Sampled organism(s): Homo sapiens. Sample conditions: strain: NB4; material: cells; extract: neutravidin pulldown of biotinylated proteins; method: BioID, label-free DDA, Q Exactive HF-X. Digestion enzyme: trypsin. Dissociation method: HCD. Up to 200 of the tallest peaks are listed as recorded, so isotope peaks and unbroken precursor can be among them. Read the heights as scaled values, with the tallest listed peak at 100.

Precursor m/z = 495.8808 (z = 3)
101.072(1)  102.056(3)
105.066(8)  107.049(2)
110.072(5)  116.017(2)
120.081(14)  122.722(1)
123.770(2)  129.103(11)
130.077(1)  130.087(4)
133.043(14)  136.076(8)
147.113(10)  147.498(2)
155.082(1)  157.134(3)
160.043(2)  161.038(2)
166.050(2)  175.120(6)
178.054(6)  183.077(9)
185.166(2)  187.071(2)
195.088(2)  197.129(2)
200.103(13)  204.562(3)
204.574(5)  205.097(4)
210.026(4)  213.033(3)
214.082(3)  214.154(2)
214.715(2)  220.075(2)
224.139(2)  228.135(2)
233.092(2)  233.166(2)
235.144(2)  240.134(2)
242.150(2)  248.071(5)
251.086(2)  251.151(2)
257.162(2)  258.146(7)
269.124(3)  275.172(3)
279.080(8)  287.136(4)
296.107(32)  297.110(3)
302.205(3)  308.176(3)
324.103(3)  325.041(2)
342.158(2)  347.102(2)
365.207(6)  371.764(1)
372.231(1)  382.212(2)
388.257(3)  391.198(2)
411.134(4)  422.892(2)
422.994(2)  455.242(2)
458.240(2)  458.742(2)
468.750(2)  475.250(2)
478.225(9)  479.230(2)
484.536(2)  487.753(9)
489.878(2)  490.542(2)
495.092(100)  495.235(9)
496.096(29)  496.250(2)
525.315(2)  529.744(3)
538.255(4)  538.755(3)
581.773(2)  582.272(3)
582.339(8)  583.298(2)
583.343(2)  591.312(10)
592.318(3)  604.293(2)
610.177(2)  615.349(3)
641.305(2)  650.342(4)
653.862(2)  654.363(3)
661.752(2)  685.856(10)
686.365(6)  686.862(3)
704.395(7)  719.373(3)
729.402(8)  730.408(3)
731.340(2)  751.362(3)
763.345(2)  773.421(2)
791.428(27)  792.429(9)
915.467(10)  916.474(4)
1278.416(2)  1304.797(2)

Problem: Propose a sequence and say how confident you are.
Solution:
  C(cam)YSC(cam)GEFGHIQK | 0.99

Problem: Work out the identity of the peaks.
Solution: {"147.113": "y1 +K", "275.172": "y2 +Q", "388.257": "y3 +I", "525.315": "y4 +H", "582.339": "y5 +G", "729.402": "y6 +F", "365.207": "y6 2+", "915.467": "y8 +GE", "458.240": "y8 2+", "538.255": "y9 2+ +C(cam)", "581.773": "y10 2+ +S", "324.103": "b2 +C(cam)Y", "411.134": "b3 +S", "129.103": "y1-H2O", "130.087": "y1-NH3", "257.162": "y2-H2O", "258.146": "y2-NH3", "529.744": "y9-NH3 2+", "610.177": "b5-H2O", "661.752": "b11-NH3 2+", "133.043": "a1", "296.107": "a2", "489.878": "prec-H2O 3+", "308.176": "GHI internal", "342.158": "FGH internal", "347.102": "C(cam)GE internal", "455.242": "FGHI internal", "101.072": "imm(Q)", "102.056": "imm(E)", "110.072": "imm(H)", "120.081": "imm(F)", "136.076": "imm(Y)", "297.110": "a2 isotope", "458.742": "y8 2+ isotope", "538.755": "y9 2+ isotope", "582.272": "y10 2+ isotope", "583.343": "y5 isotope", "730.408": "y6 isotope", "916.474": "y8 isotope"}

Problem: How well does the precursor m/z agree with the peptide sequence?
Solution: Compared with the calculated m/z (495.8798), the error amounts to +1.9 ppm.

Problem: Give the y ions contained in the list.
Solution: y1, y2, y3, y4, y5, y6, y8, y9 and y10.